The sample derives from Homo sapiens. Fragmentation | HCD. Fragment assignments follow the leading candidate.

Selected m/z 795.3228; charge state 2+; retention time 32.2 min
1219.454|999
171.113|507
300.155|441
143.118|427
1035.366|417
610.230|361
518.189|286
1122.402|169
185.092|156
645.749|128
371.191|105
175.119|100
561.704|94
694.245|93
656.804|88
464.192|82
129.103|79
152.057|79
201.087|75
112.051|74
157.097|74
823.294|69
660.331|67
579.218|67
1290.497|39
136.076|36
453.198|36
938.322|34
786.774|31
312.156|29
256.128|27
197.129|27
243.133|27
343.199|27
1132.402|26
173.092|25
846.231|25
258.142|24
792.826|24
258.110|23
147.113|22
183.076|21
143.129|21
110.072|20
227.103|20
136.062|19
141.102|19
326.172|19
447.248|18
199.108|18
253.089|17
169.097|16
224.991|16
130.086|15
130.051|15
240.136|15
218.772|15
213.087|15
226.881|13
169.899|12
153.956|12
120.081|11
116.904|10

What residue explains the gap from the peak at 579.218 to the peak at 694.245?
Gap of 115.027 observed, consistent with residue mass 115.027 for aspartate (D).

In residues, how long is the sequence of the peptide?
The peptide has 14 residues.

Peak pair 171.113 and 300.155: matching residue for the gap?
Peak-to-peak difference 129.042; matches glutamate (E), residue mass 129.043.

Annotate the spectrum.
175.119 [y1]; 464.192 [y3]; 579.218 [y4]; 694.245 [y5]; 823.294 [y6]; 938.322 [y7]; 1035.366 [y8]; 518.189 [y8^2+]; 1122.402 [y9]; 561.704 [y9^2+]; 1219.454 [y10]; 610.230 [y10^2+]; 1290.497 [y11]; 645.749 [y11^2+]; 171.113 [b2]; 300.155 [b3]; 371.191 [b4]; 143.118 [a2]; 343.199 [a4]; 141.102 [internal AP-CO]; 157.097 [internal PS-CO]; 169.097 [internal AP]; 173.092 [internal EA-CO]; 183.076 [internal EA-H2O]; 185.092 [internal PS]; 201.087 [internal EA]; 213.087 [internal PD]; 243.133 [internal LE]; 256.128 [internal APS]

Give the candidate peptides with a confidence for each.
GLEAPSPDEDDC[Carbamidomethyl]ER
Probability: 0.99
Not ruled out: none in contention

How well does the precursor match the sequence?
Error -0.1 ppm vs. calculated m/z 795.3228.

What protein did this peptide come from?
Zinc finger and BTB domain-containing protein 7B (ZBTB7B, O15156), residues 145 to 158.

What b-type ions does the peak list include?
b2, b3 and b4.